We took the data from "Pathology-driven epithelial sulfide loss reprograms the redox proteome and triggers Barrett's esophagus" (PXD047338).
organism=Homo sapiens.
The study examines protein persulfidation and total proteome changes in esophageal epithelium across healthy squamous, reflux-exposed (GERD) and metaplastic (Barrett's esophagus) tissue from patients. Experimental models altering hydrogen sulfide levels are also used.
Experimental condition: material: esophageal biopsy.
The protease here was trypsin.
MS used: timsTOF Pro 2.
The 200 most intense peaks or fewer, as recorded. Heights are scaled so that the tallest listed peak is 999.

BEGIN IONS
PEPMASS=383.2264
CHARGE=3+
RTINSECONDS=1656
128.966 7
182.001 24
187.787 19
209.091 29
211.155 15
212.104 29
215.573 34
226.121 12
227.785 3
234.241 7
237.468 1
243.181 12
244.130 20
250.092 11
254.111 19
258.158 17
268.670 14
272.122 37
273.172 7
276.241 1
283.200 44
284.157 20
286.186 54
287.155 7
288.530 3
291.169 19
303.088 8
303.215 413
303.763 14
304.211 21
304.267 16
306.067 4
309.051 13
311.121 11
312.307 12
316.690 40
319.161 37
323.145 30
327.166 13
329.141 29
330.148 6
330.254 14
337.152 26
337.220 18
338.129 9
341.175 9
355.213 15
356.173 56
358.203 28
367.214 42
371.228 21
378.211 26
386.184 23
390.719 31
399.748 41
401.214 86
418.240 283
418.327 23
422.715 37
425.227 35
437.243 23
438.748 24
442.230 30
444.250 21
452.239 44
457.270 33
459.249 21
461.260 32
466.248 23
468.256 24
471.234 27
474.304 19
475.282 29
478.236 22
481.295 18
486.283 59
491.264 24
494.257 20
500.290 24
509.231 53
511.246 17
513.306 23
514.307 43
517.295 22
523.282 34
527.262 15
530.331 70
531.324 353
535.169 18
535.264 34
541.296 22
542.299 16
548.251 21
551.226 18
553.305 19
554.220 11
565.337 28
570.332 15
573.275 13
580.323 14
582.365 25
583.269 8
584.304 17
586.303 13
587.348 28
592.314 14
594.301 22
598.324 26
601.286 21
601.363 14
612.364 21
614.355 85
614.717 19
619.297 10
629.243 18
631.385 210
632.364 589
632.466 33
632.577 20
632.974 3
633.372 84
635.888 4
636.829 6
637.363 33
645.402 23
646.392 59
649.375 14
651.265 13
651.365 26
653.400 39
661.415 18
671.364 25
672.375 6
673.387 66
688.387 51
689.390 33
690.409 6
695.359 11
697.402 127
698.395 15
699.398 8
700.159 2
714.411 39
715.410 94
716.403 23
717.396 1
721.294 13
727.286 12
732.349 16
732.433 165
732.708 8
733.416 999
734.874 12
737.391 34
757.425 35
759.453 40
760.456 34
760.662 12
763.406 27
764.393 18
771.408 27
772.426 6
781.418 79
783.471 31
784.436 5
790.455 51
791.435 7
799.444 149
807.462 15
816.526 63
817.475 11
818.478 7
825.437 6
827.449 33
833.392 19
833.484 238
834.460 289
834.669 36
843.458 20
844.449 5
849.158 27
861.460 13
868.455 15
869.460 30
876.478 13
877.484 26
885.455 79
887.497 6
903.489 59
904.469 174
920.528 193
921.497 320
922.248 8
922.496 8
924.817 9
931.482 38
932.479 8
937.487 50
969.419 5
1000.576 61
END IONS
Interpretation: IISTTTLN(+0.98)KR
Confidence: 99%
Mods: deamidation on N8
Calculated monoisotopic mass: 1146.6608 Da
Error: -3.0 ppm
Share of listed intensity explained: 46%
Bonds covered: 7 of 9
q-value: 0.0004
Protein match: Keratin, type II cytoskeletal 4 (KRT4, P19013)
Protein positions: 510-519
Organism: Homo sapiens
Precursor neutral mass: 1146.657 Da
Marked peaks: N(+0.98)K internal 244.130 | y2-NH3+ 286.186 | y2+ 303.215 | y5++ 316.690 | y6-H2O++ 358.203 | y6++ 367.214 | y3-NH3+ 401.214 | y3+ 418.240 | y8-H2O++ 452.239 | y8++ 461.260 | y4-NH3+ 514.307 | y4+ 531.324 | y5-H2O+ 614.355 | y5+ 632.364 | y6-H2O+ 715.410 | y6-NH3+ 716.403 | y6+ 733.416 | b8-H2O+ 827.449 | y7+ 834.460 | y8-H2O+ 903.489 | y8-NH3+ 904.469 | y8+ 921.497 | y8+ isotope 922.496